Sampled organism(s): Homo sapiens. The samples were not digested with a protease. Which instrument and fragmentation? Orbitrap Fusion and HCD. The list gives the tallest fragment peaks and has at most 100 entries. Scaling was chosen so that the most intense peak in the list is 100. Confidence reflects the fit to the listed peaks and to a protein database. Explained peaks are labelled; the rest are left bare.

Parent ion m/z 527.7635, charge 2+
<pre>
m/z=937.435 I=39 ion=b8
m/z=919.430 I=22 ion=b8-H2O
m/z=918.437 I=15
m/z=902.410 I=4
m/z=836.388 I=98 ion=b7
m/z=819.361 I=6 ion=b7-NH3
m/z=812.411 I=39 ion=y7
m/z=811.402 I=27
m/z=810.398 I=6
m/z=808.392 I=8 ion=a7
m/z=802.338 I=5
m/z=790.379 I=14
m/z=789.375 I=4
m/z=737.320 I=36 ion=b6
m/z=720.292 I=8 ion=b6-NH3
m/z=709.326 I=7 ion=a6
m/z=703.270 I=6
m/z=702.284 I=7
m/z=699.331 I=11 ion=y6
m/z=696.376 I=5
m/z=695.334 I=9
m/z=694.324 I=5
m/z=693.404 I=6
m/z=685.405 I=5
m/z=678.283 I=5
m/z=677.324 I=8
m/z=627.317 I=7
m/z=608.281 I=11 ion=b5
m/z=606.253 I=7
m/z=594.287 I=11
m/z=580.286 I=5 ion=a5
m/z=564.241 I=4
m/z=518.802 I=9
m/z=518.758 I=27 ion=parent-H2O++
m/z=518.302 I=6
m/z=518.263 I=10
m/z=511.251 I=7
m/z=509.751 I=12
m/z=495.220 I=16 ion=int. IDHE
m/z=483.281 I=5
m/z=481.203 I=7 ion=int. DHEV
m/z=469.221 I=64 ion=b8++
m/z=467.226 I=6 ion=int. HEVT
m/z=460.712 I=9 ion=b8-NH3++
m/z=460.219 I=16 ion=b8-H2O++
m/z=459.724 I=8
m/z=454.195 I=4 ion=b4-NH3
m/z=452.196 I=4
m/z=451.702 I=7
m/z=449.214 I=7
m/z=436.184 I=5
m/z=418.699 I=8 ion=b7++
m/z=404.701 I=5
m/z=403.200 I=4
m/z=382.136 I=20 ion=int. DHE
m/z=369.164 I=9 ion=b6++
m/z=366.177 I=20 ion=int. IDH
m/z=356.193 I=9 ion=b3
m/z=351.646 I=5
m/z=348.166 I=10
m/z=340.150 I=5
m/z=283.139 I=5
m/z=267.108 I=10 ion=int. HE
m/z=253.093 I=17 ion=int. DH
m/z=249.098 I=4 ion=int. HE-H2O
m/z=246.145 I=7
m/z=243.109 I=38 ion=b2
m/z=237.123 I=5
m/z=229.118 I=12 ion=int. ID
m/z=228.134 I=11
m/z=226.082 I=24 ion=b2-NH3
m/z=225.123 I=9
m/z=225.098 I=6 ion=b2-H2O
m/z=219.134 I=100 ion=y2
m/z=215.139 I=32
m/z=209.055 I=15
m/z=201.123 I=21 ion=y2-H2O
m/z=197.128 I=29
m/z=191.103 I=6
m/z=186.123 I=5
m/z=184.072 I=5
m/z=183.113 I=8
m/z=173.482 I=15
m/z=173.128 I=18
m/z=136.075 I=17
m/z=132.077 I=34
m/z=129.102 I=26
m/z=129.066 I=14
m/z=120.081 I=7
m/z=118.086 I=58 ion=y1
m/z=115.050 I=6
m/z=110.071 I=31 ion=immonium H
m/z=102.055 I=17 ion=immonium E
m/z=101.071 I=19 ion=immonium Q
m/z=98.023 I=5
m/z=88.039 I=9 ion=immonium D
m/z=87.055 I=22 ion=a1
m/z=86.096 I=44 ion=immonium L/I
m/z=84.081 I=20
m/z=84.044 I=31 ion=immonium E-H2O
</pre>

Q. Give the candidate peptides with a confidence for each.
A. NQIDHEVTV [high, 99%]